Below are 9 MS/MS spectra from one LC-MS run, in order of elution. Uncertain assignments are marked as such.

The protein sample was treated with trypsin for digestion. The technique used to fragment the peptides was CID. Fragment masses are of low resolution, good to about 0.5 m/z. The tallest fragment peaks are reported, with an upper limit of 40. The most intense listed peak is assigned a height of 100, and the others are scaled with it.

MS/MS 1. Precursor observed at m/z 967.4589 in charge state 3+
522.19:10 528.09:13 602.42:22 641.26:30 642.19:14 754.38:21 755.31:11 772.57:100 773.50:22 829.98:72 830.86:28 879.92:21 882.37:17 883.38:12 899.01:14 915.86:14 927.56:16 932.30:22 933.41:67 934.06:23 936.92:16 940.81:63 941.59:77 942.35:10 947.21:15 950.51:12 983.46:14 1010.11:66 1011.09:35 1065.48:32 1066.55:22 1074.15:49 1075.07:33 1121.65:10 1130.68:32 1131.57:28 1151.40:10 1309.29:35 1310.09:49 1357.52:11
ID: (cam)-ILDELLQTC(cam)VDPQDC(cam)PVC(cam)EVAGRR - 0.40; alternatively other - 0.60
Peak annotations: y(9)^2+ at 522.19, y(10)^2+ +C(cam) at 602.42, y(13)^2+ +PQD at 772.57, y(14)^2+ +D at 829.98, y(17)^2+ +TC(cam)V at 1010.11, y(18)^2+ +Q at 1074.15, y(19)^2+ +L at 1130.68, y(22)^2+ +DEL at 1309.29, b(4) at 528.09, b(5) +L at 641.26, b(6) +L at 754.38, b(7) +Q at 882.37, b(8) +T at 983.46, b(11) +C(cam)VD at 1357.52, y(16)-H2O^2+ at 950.51, y(19)-H2O^2+ at 1121.65, b(5) 13C at 642.19, b(6) 13C at 755.31, b(7) 13C at 883.38

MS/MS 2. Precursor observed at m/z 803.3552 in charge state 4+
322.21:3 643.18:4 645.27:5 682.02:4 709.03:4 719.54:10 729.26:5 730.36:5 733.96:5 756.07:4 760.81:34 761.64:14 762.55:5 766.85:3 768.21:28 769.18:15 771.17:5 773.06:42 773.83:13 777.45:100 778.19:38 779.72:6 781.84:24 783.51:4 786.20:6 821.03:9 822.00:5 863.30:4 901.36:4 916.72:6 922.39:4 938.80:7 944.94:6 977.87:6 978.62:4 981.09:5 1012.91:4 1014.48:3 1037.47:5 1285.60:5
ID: unknown

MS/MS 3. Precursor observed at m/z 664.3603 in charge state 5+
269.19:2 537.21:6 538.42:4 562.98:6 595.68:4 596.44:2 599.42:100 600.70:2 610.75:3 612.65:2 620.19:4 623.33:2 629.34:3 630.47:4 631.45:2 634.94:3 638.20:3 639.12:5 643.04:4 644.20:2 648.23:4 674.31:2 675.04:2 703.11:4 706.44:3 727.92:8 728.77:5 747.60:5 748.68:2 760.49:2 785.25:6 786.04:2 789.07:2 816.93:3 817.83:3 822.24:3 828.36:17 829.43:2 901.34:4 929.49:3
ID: (cam)-KVADALANAAGHLDDLPGALSALSDLHAHKLR - 0.20; alternatively KVADALANAAGH(cam)LDDLPGALSALSDLHAHKLR - 0.10; alternatively other - 0.70
The site of the modification is ambiguous.
Peak annotations, assuming the first: b(16)^2+ at 816.93, b(19)^2+ +PGA at 929.49

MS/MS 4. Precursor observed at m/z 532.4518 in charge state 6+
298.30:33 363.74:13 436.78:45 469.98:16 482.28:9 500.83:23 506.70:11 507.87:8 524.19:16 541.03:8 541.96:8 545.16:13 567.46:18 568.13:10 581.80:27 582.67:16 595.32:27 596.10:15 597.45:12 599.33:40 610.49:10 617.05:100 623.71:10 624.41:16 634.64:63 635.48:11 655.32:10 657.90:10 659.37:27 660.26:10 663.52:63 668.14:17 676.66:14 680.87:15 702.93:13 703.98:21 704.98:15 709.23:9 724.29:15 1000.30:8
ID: VADALANAAGHLDDLPGALSALSDLH(cam)AHKLR - 0.20; alternatively VADALANAAGHLDDLPGALSALSDLHAH(cam)KLR - 0.10; alternatively VADALANAAGHLDDLPGALSALSD(cam)LHAHKLR - 0.05; alternatively other - 0.65
The site of the modification is ambiguous.
Peak annotations, assuming the first: y(5) at 624.41, y(9)^2+ at 567.46, y(12)^2+ +SAL at 702.93, y(16)^3+ at 581.80, y(18)^3+ +DL at 657.90, b(7) at 655.32, b(13)^2+ at 610.49, b(14)^2+ +D at 668.14, b(15)^2+ +L at 724.29

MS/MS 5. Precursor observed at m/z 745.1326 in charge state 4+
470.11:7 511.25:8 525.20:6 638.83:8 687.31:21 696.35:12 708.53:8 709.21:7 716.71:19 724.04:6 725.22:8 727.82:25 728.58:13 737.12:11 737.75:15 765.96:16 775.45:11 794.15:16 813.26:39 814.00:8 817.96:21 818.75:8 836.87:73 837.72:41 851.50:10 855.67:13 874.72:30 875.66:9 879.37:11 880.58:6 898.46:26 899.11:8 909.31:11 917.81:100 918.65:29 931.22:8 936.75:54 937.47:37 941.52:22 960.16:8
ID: unknown

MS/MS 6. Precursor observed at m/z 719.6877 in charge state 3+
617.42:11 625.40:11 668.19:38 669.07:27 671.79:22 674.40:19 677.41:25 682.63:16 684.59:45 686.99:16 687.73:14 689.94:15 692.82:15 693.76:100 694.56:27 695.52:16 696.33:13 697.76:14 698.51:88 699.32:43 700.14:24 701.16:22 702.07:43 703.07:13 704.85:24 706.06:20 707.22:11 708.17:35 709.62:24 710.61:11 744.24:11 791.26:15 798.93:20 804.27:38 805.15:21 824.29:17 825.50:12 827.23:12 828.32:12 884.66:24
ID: not identified

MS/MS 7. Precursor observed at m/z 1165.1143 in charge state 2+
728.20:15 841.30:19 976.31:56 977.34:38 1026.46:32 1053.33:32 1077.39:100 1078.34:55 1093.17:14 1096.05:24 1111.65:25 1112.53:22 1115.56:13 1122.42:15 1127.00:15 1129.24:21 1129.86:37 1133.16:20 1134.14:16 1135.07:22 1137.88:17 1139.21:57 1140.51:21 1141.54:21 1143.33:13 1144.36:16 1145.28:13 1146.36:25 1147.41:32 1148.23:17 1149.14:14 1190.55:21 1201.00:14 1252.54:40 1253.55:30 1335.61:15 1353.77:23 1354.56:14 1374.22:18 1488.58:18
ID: (cam)-VGC(cam)LQLINALITPAEELDFR - 0.40; alternatively other - 0.60
Peak annotations: y(8) at 976.31, y(9) +T at 1077.39, y(10) +I at 1190.55, y(13) +NAL at 1488.58, b(6) at 728.20, b(7) +I at 841.30, b(9) +NA at 1026.46, b(11) +LI at 1252.54, b(12) +T at 1353.77, b(10)-NH3 at 1122.42, b(12)-H2O at 1335.61, y(8) 13C at 977.34, y(9) 13C at 1078.34, b(11) 13C at 1253.55

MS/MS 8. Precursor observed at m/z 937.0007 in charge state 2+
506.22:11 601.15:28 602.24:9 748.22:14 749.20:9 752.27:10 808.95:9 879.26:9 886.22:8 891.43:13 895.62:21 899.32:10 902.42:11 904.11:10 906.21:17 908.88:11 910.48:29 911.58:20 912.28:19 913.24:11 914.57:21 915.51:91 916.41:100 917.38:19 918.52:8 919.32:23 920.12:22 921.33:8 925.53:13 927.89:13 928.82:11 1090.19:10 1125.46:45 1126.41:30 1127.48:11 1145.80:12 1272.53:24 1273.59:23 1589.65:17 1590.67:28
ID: (cam)-IITTDFPLYFVIMSR - 0.35; alternatively other - 0.65
Peak annotations: y(4) at 506.22, y(6) +FV at 752.27, y(7) +Y at 915.51, y(9) +PL at 1125.46, y(10) +F at 1272.53, y(13) +TTD at 1589.65, b(5) at 601.15, b(6) +F at 748.22, parent-H2O^2+ at 927.89, b(5) 13C at 602.24, b(6) 13C at 749.20, y(9) 13C at 1126.41, y(10) 13C at 1273.59

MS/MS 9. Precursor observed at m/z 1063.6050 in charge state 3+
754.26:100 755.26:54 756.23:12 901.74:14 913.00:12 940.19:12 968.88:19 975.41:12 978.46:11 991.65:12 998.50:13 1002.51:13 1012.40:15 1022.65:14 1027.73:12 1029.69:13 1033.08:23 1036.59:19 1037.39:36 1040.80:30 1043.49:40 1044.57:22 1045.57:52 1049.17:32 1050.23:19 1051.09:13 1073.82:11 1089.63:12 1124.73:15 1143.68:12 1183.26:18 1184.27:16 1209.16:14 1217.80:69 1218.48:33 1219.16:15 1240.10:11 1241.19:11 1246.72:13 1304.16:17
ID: unassigned